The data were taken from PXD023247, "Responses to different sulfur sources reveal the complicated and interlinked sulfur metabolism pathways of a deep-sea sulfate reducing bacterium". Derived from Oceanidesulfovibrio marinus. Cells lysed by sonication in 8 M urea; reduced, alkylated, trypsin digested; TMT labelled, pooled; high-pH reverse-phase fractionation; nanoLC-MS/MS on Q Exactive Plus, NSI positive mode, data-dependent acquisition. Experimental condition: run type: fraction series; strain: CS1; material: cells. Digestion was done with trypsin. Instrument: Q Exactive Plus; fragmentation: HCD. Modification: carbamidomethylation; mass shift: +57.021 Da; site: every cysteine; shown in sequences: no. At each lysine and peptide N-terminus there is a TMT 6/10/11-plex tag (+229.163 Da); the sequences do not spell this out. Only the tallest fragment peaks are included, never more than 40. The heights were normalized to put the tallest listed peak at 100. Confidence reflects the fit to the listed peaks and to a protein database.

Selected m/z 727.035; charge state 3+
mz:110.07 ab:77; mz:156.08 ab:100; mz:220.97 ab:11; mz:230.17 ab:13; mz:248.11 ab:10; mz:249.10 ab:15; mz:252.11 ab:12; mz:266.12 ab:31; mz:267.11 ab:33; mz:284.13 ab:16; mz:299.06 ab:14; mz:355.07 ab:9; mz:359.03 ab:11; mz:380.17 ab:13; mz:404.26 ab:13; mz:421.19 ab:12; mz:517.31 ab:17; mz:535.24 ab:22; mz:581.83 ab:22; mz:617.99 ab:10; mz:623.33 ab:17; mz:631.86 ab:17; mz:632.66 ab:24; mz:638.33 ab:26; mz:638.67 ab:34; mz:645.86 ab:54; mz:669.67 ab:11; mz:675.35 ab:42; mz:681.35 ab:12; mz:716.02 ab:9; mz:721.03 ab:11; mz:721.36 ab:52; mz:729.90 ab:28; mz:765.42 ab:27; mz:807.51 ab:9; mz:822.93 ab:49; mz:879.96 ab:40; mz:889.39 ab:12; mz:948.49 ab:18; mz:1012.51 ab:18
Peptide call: GYKPEEQPAAN[+0.9840]NHQH (confident)
PTMs: deamidation on N11
Elemental formula: C89[13C]8H145N25[15N]2O30
Share of listed intensity explained: 72%
Bonds covered: 10 of 14
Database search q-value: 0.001
Marked peaks:
- 110.07: imm(H)
- 156.08: y1+
- 230.17: intact tag
- 252.11: NH internal
- 266.12: y2-H2O+
- 267.11: y2-NH3+
- 284.13: y2+
- 380.17: NHQ internal
- 404.26: b3++
- 421.19: y3+
- 517.31: b5++
- 535.24: y4+
- 581.83: b6++
- 645.86: b7++
- 721.03: parent-H2O+++
- 721.36: parent-NH3+++
- 729.90: b9++
- 765.42: b10++
- 807.51: b3+
- 822.93: b11++
- 879.96: b12++
- 889.39: y8+
- 948.49: b13++
- 1012.51: b14++